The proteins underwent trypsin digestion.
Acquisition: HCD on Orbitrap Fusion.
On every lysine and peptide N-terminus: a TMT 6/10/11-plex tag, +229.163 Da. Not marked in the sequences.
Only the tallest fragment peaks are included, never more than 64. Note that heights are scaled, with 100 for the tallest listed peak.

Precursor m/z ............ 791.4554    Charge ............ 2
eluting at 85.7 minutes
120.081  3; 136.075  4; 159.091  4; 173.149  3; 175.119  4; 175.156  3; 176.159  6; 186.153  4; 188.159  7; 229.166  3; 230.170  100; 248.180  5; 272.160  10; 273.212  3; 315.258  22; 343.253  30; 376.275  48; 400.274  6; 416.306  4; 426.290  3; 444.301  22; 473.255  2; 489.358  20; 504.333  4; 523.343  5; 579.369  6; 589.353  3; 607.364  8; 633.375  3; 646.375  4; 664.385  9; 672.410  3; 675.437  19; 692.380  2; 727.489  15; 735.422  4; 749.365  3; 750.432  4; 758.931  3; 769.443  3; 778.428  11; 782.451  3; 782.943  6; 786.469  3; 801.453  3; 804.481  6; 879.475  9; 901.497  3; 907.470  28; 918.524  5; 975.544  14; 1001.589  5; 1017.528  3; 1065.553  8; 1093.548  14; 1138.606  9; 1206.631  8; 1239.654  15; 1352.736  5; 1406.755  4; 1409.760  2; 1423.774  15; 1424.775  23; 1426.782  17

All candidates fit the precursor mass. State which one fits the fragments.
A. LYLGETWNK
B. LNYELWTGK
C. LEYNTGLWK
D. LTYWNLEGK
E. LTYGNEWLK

Choice E (LTYGNEWLK).

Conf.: 0.99
Peaks accounted for: 376.275 is y1, 489.358 is y2, 675.437 is y3, 804.481 is y4, 918.524 is y5, 975.544 is y6, 1138.606 is y7, 1239.654 is y8, 343.253 is b1, 444.301 is b2, 607.364 is b3, 664.385 is b4, 778.428 is b5, 907.470 is b6, 1093.548 is b7, 1206.631 is b8, 786.469 is y4-H2O, 901.497 is y5-NH3, 426.290 is b2-H2O, 589.353 is b3-H2O, 646.375 is b4-H2O, 315.258 is a1, 416.306 is a2, 579.369 is a3, 750.432 is a5, 879.475 is a6, 1065.553 is a7, 782.451 is prec-H2O++, 782.943 is prec-NH3++, 136.075 is Y immonium, 159.091 is W immonium, 230.170 is tag ion